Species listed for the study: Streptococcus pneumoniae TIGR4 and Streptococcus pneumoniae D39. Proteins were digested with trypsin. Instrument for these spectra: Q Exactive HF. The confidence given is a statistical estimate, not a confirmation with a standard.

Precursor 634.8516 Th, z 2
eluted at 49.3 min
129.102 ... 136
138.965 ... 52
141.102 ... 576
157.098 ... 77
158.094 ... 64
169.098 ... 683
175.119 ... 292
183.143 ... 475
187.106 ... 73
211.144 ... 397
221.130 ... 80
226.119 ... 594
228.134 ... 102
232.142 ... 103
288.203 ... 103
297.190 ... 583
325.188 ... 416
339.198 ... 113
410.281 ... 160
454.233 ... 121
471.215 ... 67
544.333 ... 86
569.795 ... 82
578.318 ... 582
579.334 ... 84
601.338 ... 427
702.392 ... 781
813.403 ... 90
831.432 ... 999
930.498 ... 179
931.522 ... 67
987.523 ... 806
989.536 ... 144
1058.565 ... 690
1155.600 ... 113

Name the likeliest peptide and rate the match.
1) IPAGVETGQQIR (99%)

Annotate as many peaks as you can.
129.102 internal-GV-CO | 141.102 internal-PA-CO | 157.098 internal-GV | 158.094 y1-NH3 | 169.098 internal-PA | 175.119 y1 | 211.144 b2 | 226.119 internal-PAG | 228.134 internal-AGV | 288.203 y2 | 325.188 internal-PAGV | 339.198 b4 | 454.233 internal-PAGVE | 569.795 y11-NH3++ | 578.318 y11++ | 601.338 y5 | 702.392 y6 | 831.432 y7 | 930.498 y8 | 987.523 y9 | 1058.565 y10 | 1155.600 y11

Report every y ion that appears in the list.
y1, y2, y5, y6, y7, y8, y9, y10 and y11.

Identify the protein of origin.
Chaperone protein DnaJ (dnaJ, P95830, Streptococcus pneumoniae), residues 224 to 235.

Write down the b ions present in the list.
b2 and b4.

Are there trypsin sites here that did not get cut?
Missed cleavages: none.